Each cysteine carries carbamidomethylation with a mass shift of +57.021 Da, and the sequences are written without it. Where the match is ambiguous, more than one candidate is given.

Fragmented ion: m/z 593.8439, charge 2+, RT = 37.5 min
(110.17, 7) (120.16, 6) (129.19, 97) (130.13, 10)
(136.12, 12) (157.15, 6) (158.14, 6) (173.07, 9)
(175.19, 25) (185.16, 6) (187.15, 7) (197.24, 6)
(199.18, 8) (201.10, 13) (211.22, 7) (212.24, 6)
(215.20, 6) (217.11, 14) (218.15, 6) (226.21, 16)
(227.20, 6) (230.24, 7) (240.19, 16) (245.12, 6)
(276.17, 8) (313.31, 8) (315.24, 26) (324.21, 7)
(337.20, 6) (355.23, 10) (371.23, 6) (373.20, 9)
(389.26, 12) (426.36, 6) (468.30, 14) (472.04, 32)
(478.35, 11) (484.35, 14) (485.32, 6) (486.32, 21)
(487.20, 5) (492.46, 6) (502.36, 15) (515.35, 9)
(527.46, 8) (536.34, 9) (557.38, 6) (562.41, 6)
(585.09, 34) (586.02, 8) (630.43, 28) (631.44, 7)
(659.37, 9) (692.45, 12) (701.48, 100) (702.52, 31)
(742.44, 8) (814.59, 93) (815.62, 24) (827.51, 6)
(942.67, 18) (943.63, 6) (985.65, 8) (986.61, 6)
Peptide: DEKLAQLITR (possible); else DEKLAQIITR (possible)
Leucine and isoleucine cannot be told apart here.
Measured neutral mass: 1185.673 Da
Explained peaks (first sequence):
157.15 y1-H2O
158.14 y1-NH3
175.19 y1
217.11 a2
245.12 b2
276.17 y2
355.23 b3-H2O
371.23 y3-H2O
373.20 b3
389.26 y3
468.30 b4-H2O
472.04 y8^2
484.35 y4-H2O
486.32 b4
487.20 b4 iso1
502.36 y4
536.34 y9^2
557.38 b5
585.09 precursor-H2O^2
630.43 y5
631.44 y5 iso1
701.48 y6
702.52 y6 iso1
814.59 y7
815.62 y7 iso1
942.67 y8
943.63 y8 iso1

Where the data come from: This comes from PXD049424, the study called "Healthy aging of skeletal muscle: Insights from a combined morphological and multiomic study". Sample organism: Homo sapiens. Experimental condition: material: skeletal muscle biopsy; clinical group: healthy (no neuromuscular disorder); extract: whole tissue protein lysate, tryptic digest. Protein cleavage by trypsin. Acquisition: HCD on Orbitrap Fusion Lumos. Low-resolution MS/MS; allow 0.5 m/z on fragment masses.